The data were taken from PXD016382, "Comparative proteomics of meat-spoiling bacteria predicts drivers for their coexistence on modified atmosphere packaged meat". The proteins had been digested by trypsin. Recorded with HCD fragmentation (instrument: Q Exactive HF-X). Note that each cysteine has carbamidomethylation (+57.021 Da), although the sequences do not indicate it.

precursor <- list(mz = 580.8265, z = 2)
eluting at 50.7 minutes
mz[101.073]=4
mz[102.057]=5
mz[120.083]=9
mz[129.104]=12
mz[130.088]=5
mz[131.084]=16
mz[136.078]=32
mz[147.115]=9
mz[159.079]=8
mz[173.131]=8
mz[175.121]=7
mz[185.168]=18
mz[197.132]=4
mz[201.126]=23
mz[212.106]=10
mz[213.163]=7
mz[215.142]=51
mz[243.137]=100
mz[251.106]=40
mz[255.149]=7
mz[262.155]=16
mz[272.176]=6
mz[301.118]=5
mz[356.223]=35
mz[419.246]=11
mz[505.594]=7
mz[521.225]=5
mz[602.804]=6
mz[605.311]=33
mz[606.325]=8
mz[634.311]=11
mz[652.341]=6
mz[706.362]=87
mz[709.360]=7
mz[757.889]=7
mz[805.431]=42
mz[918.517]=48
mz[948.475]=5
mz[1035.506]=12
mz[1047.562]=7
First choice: LELVTGEFPR, 99%
Formula: C53H85N13O16 | Monoisotopic mass: 1159.6237 Da | Error: +12.7 ppm | Share of listed intensity explained: 71% | Cleavages seen: 8 of 9 | Residues whose order the peaks leave open: G6-E7
Ions assigned: immonium E (102.057); immonium F (120.083); TG-CO internal (131.084); TG internal (159.079); VT-CO internal (173.131); y1 (175.121); LV-CO internal (185.168); VT internal (201.126); LV internal (213.163); a2 (215.142); b2 (243.137); y2-NH3 (255.149); y2 (272.176); b3 (356.223); y3 (419.246); y5 (605.311); y6 (706.362); y7 (805.431); y8 (918.517); y9 (1047.562)